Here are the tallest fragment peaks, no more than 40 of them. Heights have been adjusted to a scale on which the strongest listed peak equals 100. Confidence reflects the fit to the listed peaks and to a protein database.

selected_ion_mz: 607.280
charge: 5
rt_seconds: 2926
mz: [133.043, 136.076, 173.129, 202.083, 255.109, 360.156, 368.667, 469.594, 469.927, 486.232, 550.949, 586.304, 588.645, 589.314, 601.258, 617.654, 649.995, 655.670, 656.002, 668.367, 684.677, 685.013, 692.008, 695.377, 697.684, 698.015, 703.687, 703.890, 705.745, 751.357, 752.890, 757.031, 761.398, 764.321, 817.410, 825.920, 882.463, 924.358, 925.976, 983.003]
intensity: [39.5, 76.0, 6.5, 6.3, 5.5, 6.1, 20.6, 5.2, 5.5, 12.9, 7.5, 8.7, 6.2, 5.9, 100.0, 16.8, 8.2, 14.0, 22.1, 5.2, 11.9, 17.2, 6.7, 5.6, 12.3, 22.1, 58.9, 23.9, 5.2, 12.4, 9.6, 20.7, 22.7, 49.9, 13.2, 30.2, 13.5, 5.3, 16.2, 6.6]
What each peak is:
668.37 y_11(2+)
703.89 y_12(2+)
469.59 y_12(3+)
761.40 y_13(2+)
825.92 y_14(2+)
550.95 y_14(3+)
882.46 y_15(2+)
588.65 y_15(3+)
925.98 y_16(2+)
617.65 y_16(3+)
983.00 y_17(2+)
655.67 y_17(3+)
684.68 y_18(3+)
703.69 y_19(3+)
757.03 y_20(3+)
486.23 b_4
601.26 b_5
764.32 b_6
924.36 b_7
695.38 y_12-NH3(2+)
752.89 y_13-NH3(2+)
817.41 y_14-NH3(2+)
255.11 b_2-NH3
202.08 internal SN
133.04 immonium C(cam)
136.08 immonium Y
469.93 y_12(3+) 13C
656.00 y_17(3+) 13C
685.01 y_18(3+) 13C
Peptide: DRVDDYC(+57.02)GSNSLEDAGENTKRRRTAF (90%)
Modifications: carbamidomethylation on C7
Calculated mass: 3031.3802 Da
Share of listed intensity explained: 85%
Bond coverage: 12 of 25
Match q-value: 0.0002
Protein match: Uncharacterized protein LOC113496134 (LOC113496134, A0A7E5VRY9)
Protein positions: 19-44
Protein's organism: Trichoplusia ni
Stretches of unproven order: D1-D4, G16-F26

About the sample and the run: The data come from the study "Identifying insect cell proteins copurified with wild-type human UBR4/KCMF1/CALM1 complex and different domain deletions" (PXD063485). Derived from Trichoplusia ni. The sample: strain: High Five cells; material: purified recombinant human UBR4/KCMF1/CALM1 complex with copurified insect proteins; extract: HisTrap affinity and size-exclusion purification. Proteins were proteolysed with Asp-N. How were the spectra acquired? On Orbitrap Exploris 480, using HCD.